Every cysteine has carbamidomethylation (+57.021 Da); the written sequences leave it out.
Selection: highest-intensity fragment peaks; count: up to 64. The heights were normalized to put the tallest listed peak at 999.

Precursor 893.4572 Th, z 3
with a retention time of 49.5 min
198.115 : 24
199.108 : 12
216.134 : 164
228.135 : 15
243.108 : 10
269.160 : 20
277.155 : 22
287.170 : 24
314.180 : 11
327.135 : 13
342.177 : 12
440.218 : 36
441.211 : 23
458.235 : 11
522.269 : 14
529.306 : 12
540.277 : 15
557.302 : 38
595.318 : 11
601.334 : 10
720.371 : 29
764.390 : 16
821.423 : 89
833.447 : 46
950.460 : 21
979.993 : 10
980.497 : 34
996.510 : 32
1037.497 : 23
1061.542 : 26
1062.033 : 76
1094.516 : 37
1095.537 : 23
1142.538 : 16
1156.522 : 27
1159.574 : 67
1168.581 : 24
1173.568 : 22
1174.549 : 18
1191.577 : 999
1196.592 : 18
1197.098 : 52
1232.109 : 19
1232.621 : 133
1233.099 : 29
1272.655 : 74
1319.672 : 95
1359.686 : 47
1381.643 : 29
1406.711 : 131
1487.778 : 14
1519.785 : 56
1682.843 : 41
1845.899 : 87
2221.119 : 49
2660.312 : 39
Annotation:
1191.577  y11
216.134  b2
1406.711  y13
1319.672  y12
821.423  y7
1845.899  y16
1272.655  b11
1159.574  b10
1519.785  y14
2221.119  y19
1359.686  b12
833.447  b8
1682.843  y15
557.302  b6
1094.516  y10
440.218  b5-H2O
996.510  b9
720.371  b7
1061.542  y18++
287.170  b3
1037.497  y9
441.211  b5-NH3
1173.568  y11-H2O
277.155  int YL
950.460  y8
269.160  b3-H2O
1232.109  y22++
1174.549  y11-NH3
1196.592  y21++
764.390  y6
1142.538  b10-NH3
228.135  int NI
540.277  b6-NH3
1487.778  b13
327.135  int YY
342.177  int AGNV
199.108  b2-NH3
529.306  a6
458.235  b5
243.108  int AGN
979.993  y17++
601.334  y5
Leading candidate: SKAGNVYLYYLSKPGSEGYANIQR
Confidence: 99%
Calculated monoisotopic mass: 2677.3500 Da | Precursor error: -0.1 ppm | Explained intensity: 83% | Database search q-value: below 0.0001 | Source protein: Fucose-specific lectin (SMACR_08704, A0A8S8ZP26) | Protein positions: 238-261 | Residues the ladder does not order: S1-K2, G4-N5, A20-R24

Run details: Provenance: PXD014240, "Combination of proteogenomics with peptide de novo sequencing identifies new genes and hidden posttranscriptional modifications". Taxon: Sordaria macrospora. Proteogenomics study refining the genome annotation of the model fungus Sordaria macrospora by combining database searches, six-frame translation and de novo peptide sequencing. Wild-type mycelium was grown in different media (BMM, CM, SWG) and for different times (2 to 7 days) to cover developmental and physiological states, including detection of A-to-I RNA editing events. The sample: strain: R19027 (wild type); genotype: wild type; genome: PRJNA391581; material: mycelium; time: 7 days; medium: BMM liquid medium; method: trypsin digestion, pH 8. The proteins had been digested by trypsin.